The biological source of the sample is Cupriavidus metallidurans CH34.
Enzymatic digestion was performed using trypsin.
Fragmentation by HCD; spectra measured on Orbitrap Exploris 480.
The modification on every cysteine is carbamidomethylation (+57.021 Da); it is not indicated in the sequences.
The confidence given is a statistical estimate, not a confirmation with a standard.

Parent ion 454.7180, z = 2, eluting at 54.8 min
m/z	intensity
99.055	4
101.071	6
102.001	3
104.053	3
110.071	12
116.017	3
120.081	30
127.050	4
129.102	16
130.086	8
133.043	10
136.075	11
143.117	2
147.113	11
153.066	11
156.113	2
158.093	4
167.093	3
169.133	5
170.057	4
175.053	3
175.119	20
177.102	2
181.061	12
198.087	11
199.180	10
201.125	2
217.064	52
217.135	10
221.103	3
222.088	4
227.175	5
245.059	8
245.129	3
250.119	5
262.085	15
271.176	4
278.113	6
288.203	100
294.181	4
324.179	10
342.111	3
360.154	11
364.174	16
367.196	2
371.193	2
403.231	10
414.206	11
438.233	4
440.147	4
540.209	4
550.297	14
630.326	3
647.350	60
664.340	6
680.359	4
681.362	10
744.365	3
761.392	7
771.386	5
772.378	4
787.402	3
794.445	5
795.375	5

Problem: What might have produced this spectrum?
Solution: {"M[+15.9949]NPFDIR": "99%"}

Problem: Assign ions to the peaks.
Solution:
y2	288.203
y5	647.350
imm F	120.081
y1	175.119
b2	262.085
y4	550.297
int. PFD	360.154
b2-CH4SO	198.087
int. PF-CO	217.135
y5++	324.179
y3	403.231
b2-NH3	245.059
y6	761.392
y2-NH3	271.176
y1-NH3	158.093
y5-NH3	630.326
int. PF	245.129
b3-NH3	342.111
imm M	104.053
y6-NH3	744.365

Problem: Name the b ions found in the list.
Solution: b2.

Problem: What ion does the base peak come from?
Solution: Peak at m/z 288.203, assigned y2: the last 2 residues (IR), charge 1+.

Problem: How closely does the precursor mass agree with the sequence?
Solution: The error is -0.8 ppm relative to the theoretical m/z of 454.7184.

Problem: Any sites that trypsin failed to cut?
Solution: None.